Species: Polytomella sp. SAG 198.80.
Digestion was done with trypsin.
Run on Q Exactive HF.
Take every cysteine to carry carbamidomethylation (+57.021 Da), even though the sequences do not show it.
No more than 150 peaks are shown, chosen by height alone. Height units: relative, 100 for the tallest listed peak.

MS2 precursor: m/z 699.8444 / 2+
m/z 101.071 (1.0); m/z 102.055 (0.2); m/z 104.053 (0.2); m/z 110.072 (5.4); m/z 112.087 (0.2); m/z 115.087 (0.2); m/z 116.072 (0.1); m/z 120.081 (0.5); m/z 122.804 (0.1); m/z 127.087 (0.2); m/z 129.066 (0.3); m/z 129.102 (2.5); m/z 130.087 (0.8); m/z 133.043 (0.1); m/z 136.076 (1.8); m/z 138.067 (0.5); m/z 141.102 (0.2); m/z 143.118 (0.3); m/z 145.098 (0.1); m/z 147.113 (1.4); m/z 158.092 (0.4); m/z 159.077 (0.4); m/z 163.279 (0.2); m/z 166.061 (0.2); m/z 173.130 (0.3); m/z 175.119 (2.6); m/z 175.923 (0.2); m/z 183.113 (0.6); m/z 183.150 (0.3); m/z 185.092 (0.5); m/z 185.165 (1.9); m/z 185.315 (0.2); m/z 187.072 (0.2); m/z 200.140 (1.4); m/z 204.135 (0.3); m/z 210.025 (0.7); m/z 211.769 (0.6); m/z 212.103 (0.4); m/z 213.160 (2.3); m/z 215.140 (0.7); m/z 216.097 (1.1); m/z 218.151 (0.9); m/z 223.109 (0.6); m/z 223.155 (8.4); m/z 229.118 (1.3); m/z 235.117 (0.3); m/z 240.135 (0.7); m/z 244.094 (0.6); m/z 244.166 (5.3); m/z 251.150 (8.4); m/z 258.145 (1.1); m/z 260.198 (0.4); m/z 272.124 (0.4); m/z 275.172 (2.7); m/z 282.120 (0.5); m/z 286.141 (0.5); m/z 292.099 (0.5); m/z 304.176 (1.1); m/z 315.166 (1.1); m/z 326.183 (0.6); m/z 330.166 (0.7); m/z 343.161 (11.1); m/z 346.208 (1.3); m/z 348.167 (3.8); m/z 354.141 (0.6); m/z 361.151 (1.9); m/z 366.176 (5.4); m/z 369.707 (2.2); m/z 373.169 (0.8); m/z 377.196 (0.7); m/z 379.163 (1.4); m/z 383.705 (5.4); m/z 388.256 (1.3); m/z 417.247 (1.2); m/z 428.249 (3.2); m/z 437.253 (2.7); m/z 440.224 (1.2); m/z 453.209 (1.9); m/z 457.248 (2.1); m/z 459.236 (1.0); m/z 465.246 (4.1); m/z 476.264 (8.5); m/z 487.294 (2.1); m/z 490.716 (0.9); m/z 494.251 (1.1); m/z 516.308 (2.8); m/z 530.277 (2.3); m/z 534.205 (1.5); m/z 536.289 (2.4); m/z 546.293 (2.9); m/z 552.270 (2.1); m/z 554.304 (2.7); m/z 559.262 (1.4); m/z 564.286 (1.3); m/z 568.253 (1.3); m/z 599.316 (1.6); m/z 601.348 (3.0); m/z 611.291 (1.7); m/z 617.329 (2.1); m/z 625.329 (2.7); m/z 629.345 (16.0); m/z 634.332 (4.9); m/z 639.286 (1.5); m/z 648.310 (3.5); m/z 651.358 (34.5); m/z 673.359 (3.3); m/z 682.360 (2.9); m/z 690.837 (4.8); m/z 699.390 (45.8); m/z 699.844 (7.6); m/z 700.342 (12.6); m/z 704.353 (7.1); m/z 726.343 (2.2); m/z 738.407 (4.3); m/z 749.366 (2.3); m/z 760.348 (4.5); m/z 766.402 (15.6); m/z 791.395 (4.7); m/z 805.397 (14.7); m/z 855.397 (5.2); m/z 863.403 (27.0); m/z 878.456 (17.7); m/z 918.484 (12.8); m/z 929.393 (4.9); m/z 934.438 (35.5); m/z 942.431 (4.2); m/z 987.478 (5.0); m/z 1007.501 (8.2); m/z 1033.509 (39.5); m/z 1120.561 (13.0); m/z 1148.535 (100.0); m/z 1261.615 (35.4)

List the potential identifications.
{"HLDVAGGTGDVAMR": "secure"}

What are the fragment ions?
int. AG-CO 101.071; imm M 104.053; imm H 110.072; imm R-NH3 112.087; int. AG 129.066; y1-NH3 158.092; int. GT 159.077; y1 175.119; int. GGT 216.097; a2 223.155; int. LD 229.118; b2 251.150; int. GDV 272.124; int. DVA 286.141; int. DVAG 343.161; b3-H2O 348.167; b3 366.176; int. TGDV 373.169; y3 377.196; a4 437.253; b10-H2O²⁺ 453.209; y4-NH3 459.236; b4 465.246; y4 476.264; y6 648.310; prec-H2O²⁺ 690.837; prec²⁺ 699.844; prec²⁺ 13C 700.342; y7 749.366; y9 863.403; y10 934.438; y11 1033.509; y12 1148.535; y13 1261.615

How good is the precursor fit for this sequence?
Theoretical m/z 699.8434; mass error +1.5 ppm.

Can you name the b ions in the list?
b2, b3 and b4.

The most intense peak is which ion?
The peak at m/z 1148.535 is assigned to y12, which represents the last 12 residues (DVAGGTGDVAMR), charge 1+.

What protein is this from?
2-methoxy-6-polyprenyl-1,4-benzoquinol methylase, mitochondrial (COQ5, A0A7S0VRP3, Polytomella parva), residues 71 to 84.